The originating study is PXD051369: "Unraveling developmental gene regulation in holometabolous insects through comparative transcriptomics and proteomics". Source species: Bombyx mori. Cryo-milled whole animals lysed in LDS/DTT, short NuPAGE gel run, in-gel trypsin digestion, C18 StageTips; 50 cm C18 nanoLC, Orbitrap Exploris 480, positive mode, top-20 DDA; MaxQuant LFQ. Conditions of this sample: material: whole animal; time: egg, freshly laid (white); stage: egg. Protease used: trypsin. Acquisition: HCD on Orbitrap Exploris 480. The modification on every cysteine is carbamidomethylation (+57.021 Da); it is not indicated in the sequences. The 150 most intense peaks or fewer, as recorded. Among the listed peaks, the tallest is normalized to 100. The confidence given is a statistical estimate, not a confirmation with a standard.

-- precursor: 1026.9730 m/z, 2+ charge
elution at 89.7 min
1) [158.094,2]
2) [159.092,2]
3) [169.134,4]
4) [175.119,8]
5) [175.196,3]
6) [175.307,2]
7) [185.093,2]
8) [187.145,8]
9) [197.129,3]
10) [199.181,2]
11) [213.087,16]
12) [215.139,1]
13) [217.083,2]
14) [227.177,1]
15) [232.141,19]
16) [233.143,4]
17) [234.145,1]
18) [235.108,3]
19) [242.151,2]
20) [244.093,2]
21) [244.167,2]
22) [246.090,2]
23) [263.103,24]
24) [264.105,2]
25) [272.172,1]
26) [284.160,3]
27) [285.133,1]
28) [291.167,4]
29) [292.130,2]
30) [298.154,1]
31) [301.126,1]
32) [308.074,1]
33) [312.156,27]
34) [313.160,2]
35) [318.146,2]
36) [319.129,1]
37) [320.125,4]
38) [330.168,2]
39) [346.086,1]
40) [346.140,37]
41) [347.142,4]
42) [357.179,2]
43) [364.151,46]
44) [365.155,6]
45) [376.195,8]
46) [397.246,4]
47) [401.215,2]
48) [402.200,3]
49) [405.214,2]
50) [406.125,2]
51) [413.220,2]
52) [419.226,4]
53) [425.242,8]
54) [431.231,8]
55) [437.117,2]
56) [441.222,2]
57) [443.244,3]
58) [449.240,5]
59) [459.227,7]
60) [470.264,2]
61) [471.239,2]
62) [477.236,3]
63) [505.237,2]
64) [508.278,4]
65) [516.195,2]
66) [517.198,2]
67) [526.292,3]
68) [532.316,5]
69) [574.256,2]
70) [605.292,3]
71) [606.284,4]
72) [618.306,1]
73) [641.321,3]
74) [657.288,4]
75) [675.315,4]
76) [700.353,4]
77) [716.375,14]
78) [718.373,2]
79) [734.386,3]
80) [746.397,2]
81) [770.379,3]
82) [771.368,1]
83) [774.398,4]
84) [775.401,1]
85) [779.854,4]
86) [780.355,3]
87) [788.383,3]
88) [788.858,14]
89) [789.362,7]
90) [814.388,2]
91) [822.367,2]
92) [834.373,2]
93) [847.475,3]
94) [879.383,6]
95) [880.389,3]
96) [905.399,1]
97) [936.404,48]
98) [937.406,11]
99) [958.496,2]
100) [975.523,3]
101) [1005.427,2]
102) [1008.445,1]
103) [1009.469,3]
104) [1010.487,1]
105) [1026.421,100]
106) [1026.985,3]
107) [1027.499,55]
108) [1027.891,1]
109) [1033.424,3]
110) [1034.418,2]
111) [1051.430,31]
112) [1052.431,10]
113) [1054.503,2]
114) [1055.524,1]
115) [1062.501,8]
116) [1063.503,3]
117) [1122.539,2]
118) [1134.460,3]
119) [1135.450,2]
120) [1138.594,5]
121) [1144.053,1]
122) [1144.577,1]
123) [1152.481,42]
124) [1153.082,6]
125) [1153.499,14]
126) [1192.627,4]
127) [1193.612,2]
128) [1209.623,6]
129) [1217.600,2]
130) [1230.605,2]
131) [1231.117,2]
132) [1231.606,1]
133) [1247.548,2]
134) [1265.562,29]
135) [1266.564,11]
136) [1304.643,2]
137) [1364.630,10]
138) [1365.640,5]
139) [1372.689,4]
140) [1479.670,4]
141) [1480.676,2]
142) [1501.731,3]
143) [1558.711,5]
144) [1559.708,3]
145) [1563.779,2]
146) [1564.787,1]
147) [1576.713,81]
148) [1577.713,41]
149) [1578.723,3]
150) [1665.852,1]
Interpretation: FDTIPDVLTN[+0.9840]GGSETEGGSR
Reliability: 99%
Modifications: deamidation on N10
Monoisotopic mass: 2051.9284 Da
Matched intensity: 59%
Bonds covered: 15 of 19
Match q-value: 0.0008
Protein: Eukaryotic translation initiation factor 4E transporter-like (A0A8R2QZT8)
Protein positions: 453-472
Species: Bombyx mori
Observed mass: 2051.931 Da
Residues whose order the peaks leave open: F1-D2, S13-E14, G17-S19
Ions assigned: 175.119 (y(1)) | 376.195 (y(4)) | 505.237 (y(5)) | 606.284 (y(6)) | 822.367 (y(8)) | 879.383 (y(9)) | 936.404 (y(10)) | 1051.430 (y(11)) | 1152.481 (y(12)) | 1265.562 (y(13)) | 1364.630 (y(14)) | 1479.670 (y(15)) | 1576.713 (y(16)) | 788.858 (y(16)++) | 263.103 (b(2)) | 364.151 (b(3)) | 477.236 (b(4)) | 788.383 (b(7)) | 158.094 (y(1)-NH3) | 1033.424 (y(11)-H2O) | 1134.460 (y(12)-H2O) | 1135.450 (y(12)-NH3) | 1247.548 (y(13)-H2O) | 1558.711 (y(16)-H2O) | 779.854 (y(16)-H2O++) | 346.140 (b(3)-H2O) | 459.227 (b(4)-H2O) | 770.379 (b(7)-H2O) | 235.108 (a(2)) | 449.240 (a(4)) | 185.093 (int PD-CO) | 187.145 (int TI-CO) | 197.129 (int TI-H2O) | 213.087 (int PD) | 215.139 (int TI) | 217.083 (int DT) | 244.093 (int EGG) | 312.156 (int PDV) | 330.168 (int DTI) | 425.242 (int IPDV) | 264.105 (b(2) M+1) | 313.160 (int PDV M+1) | 347.142 (b(3)-H2O M+1) | 365.155 (b(3) M+1) | 780.355 (y(16)-H2O++ M+1) | 789.362 (y(16)++ M+1) | 880.389 (y(9) M+1) | 937.406 (y(10) M+1) | 1052.431 (y(11) M+1) | 1266.564 (y(13) M+1) | 1365.640 (y(14) M+1) | 1480.676 (y(15) M+1) | 1559.708 (y(16)-H2O M+1) | 1577.713 (y(16) M+1) | 1578.723 (y(16) M+2)